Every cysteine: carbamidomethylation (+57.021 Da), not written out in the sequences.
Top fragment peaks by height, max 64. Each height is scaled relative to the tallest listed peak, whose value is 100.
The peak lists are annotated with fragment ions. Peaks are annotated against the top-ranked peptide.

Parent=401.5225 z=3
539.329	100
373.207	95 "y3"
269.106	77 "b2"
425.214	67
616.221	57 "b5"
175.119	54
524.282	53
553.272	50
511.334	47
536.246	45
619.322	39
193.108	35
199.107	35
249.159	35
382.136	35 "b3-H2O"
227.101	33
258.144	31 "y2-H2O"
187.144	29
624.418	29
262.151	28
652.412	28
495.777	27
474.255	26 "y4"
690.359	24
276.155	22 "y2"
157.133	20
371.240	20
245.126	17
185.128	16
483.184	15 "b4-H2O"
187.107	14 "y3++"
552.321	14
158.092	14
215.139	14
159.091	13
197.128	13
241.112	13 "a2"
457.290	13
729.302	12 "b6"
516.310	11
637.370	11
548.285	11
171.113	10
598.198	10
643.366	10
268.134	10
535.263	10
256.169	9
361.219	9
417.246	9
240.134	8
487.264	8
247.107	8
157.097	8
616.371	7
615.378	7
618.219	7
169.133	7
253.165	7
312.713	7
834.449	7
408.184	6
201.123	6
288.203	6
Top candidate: HMMTDLTPEK [99%]
Mods: none
Elemental formula: C50H83N13O17S2
Theoretical neutral mass: 1201.5471 Da
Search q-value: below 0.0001
Source protein: NAD(P) transhydrogenase subunit alpha (pntA, Q5LPM8)
Species: Ruegeria pomeroyi
Order not fixed by the main ion series: H1-M2, M3-D5, E9-K10

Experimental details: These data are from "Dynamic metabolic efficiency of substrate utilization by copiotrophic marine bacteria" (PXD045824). Organisms in this study: Alteromonas macleodii and Ruegeria pomeroyi DSS-3. Sample details: strain: DSS-3; material: cells; medium: acetate. Proteins were subjected to digestion with trypsin. Spectra from Orbitrap Fusion.